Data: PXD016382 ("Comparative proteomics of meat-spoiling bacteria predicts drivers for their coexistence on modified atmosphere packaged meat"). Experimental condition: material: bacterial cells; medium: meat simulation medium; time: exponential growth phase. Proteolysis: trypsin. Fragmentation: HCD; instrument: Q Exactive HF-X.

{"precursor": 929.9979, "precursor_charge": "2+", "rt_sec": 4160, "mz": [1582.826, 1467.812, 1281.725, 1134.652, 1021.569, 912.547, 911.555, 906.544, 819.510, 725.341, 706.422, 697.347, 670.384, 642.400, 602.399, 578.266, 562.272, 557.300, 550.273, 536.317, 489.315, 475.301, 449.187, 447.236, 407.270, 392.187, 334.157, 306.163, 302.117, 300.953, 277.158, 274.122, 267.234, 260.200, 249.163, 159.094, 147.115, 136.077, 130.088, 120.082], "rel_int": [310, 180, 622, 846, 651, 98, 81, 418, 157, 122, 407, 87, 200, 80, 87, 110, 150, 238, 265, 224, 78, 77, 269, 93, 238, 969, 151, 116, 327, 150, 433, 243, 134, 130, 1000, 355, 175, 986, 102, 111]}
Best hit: YLDWFLDSLGLEFIK
Match confidence: 0.99
Elemental formula: C92H131N17O24 | Theoretical neutral mass: 1857.9553 Da | From protein: Thioesterase (RAK27_02505, A0AAW9JLU3) | Protein positions: 177-191 | Organism: Carnobacterium maltaromaticum | Neutral mass: 1857.981 Da | Order not fixed by the main ion series: Y1-L2, G10-L11
Annotation: a2 249.163; imm(Y) 136.077; b3 392.187; y10 1134.652; y9 1021.569; y11 1281.725; b2 277.158; y8 906.544; y6 706.422; imm(W) 159.094; int(DW) 302.117; y13 1582.826; int(DWF) 449.187; a4 550.273; int(DW-CO) 274.122; y3 407.270; y4 536.317; y12 1467.812; y1 147.115; y7 819.510; int(WF) 334.157; int(LDWF) 562.272; y2 260.200; b5 725.341; int(WF-CO) 306.163; imm(F) 120.082; b4 578.266; y1-NH3 130.088; a5 697.347